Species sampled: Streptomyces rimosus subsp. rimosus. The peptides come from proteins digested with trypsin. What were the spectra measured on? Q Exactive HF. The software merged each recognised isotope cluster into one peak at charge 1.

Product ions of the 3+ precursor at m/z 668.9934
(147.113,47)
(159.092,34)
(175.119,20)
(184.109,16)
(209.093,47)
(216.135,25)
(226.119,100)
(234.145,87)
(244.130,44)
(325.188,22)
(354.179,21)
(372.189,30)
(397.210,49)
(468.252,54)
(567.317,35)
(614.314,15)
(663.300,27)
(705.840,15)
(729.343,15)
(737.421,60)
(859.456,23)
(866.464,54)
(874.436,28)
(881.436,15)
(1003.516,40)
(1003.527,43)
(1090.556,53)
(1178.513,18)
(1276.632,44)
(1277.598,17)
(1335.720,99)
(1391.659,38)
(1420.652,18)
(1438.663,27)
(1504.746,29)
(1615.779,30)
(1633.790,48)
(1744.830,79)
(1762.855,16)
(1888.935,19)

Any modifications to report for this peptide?
No.

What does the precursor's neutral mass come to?
Neutral mass = 3 × (m/z − 1.00728) = 2003.958 Da.

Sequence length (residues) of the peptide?
The peptide is 17 residues long.

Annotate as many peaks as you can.
y1 +K at 147.113; y2 +S at 234.145; y3 +Y at 397.210; y5 +VA at 567.317; y7 +GI at 737.421; y8 +E at 866.464; y9 +H at 1003.516; y10 +S at 1090.556; y11 +W at 1276.632; y12 +D at 1391.659; y13 +L at 1504.746; y14 +E at 1633.790; y15++ +Q at 881.436; b2 +DK at 244.130; b3 +Q at 372.189; b5 +EL at 614.314; b6 +D at 729.343; b11++ at 663.300; b12 +I at 1438.663; y14-H2O at 1615.779; y15-NH3 at 1744.830; b2-H2O at 226.119; b3-H2O at 354.179; b12-H2O at 1420.652; a2 at 216.135; immonium W at 159.092

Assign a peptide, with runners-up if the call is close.
DKQELDWSHEGIVAYSK
Certainty: 0.99

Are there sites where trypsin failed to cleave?
The peptide has 1, after K2.

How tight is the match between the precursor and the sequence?
Taking 668.9936 as the calculated m/z, the error equals -0.2 ppm.

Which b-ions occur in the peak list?
b2, b3, b5, b6, b11 and b12.

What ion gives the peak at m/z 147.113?
m/z 147.113 is y1: the last residue (K), charge 1+.